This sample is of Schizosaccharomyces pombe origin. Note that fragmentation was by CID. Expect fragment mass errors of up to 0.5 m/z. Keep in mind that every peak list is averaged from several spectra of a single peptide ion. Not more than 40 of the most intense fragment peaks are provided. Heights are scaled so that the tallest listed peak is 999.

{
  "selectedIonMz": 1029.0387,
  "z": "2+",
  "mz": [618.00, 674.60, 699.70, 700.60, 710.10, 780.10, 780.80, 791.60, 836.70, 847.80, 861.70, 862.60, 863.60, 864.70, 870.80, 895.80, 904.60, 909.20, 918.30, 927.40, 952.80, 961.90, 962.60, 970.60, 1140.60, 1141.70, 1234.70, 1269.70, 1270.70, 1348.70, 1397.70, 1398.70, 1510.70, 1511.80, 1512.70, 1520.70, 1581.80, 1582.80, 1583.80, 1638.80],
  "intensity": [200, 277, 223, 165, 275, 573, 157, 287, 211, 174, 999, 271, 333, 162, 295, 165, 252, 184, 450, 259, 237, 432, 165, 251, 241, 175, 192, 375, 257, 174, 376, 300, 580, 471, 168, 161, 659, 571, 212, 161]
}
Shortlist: {"YPIYGLRYNEQLAGTLSV": "99%"}
Modified residues: none | Calculated mass: 2056.0629 Da | Bonds covered: 9 of 17 | From protein: Pyridoxal reductase (plr1, O14295) | Species: Schizosaccharomyces pombe | Order not fixed by the main ion series: Y1-Y4, G5-R7, Y8-N9, T15-S17
Matched peaks: y14 1520.70; b7 863.60; b9 1140.60; b10 1269.70; b11 1397.70; b12 1510.70; b13 1581.80; b13++ 791.60; b14 1638.80; b17++ 970.60; b7 isotope 864.70; b9 isotope 1141.70; b10 isotope 1270.70; b11 isotope 1398.70; b12 isotope 1511.80; b13 isotope 1582.80